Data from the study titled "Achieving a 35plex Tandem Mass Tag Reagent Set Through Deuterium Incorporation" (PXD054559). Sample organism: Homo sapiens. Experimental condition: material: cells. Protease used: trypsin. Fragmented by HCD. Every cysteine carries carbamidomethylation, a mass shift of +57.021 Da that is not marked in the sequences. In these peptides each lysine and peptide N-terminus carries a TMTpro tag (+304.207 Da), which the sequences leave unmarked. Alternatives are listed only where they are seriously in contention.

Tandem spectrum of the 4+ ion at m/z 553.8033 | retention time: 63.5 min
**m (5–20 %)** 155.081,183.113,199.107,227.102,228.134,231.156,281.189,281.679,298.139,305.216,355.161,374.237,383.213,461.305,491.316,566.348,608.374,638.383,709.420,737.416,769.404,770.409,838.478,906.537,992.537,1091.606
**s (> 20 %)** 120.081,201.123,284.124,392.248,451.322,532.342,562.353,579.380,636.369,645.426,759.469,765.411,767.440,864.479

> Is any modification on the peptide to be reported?
None to report.

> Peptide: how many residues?
It has 15 residues.

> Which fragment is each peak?
451.322 y1, 579.380 y2, 767.440 y4, 838.478 y5, 392.248 b1, 636.369 b3, 765.411 b4, 864.479 b5, 992.537 b6, 1091.606 b7, 562.353 y2-NH3, 281.679 y2-NH3(2+), 461.305 a2, 608.374 a3, 737.416 a4, 155.081 internal GP, 199.107 internal PE-CO, 227.102 internal PE, 228.134 internal VQ, 284.124 internal GPE, 298.139 internal PEA, 355.161 internal GPEA, 120.081 immonium F, 305.216 tag ion

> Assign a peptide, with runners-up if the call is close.
SPFEVQVGPEAGMQK
Certainty: very strong, 99%

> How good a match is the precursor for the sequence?
Calc. m/z 553.8036, error -0.6 ppm.

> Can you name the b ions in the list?
b1, b3, b4, b5, b6 and b7.

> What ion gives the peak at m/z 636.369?
m/z 636.369: b3, the first 3 residues (SPF), charge 1+.